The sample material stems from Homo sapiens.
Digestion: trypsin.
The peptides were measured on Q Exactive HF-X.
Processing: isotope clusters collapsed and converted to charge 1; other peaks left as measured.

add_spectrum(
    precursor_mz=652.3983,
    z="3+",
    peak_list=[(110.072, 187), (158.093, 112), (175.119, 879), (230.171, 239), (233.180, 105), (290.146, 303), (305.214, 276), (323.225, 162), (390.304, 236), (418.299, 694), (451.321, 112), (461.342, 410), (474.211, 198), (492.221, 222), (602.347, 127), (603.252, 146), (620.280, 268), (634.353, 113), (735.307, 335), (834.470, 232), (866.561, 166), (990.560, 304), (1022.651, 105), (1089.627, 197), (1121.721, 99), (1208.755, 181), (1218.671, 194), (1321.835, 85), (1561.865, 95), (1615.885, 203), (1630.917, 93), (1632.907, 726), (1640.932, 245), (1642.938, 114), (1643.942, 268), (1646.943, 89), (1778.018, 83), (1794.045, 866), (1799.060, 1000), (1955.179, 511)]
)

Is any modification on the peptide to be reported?
Yes, this peptide has a TMTpro tag on the N-terminus and a TMTpro tag on K1.

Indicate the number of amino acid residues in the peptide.
Number of residues: 13.

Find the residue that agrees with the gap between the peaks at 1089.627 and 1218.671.
The gap equals 129.044 and corresponds to glutamate (E), which has a residue mass of 129.043.

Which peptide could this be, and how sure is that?
1) (tmtpro)-K(tmtpro)EVGVSITGTTVR (prob. 99%)

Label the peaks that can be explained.
175.12  y_1
1955.18  precursor
990.56  y_10
305.21  cleaved tag
834.47  y_8
1089.63  y_11
1218.67  y_12
1208.76  b_6
866.56  b_2
634.35  y_6
158.09  y_1-NH3
1022.65  b_4
1121.72  b_5
1321.84  b_7